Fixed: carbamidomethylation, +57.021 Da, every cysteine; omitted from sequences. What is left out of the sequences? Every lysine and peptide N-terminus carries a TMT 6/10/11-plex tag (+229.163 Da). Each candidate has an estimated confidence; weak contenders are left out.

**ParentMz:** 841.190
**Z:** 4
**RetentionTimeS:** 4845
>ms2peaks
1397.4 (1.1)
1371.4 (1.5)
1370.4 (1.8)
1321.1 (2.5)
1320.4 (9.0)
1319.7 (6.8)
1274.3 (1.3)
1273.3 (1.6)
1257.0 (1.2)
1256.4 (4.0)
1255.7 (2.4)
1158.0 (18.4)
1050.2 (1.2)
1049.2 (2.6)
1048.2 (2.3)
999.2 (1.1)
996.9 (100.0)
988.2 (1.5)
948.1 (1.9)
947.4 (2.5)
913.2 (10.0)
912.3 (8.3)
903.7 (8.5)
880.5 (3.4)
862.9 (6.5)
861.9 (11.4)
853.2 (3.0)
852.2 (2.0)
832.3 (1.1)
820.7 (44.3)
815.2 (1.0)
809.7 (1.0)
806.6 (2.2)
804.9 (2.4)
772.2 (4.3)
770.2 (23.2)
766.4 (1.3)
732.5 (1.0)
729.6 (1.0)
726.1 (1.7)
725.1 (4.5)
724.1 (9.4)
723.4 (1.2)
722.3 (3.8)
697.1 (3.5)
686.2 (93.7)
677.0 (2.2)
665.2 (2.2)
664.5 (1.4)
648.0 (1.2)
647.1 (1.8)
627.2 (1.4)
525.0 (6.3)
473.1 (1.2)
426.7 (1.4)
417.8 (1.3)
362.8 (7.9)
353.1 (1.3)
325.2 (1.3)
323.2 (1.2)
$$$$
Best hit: ANS(ph)VQAARPAPAPVPSPAPPQPVQPGPPGGSR (tentative) or ANSVQAARPAPAPVPS(ph)PAPPQPVQPGPPGGSR (doubtful)
Organism: Mus musculus
Neutral mass: 3360.731 Da
Ion assignments, taking the likeliest candidate: 362.8: y(8)++, 525.0: y(11)++, 686.2: y(14)++, 724.1: y(8), 725.1: y(8) isotope, 770.2: y(16)++, 820.7: b(14)++, 861.9: y(18)++, 880.5: b(6), 903.7: b(16)-H2O++, 912.3: b(17)-H3PO4++ or b(16)++, 947.4: b(18)-H3PO4++, 996.9: b(18)++, 1158.0: b(21)++

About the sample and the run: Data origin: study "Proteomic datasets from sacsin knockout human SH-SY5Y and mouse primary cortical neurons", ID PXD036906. The biological material was derived from Mus musculus. Enzymatic digestion was performed using trypsin. Fragmentation was done with CID. Fragment m/z values are accurate only to about 0.5.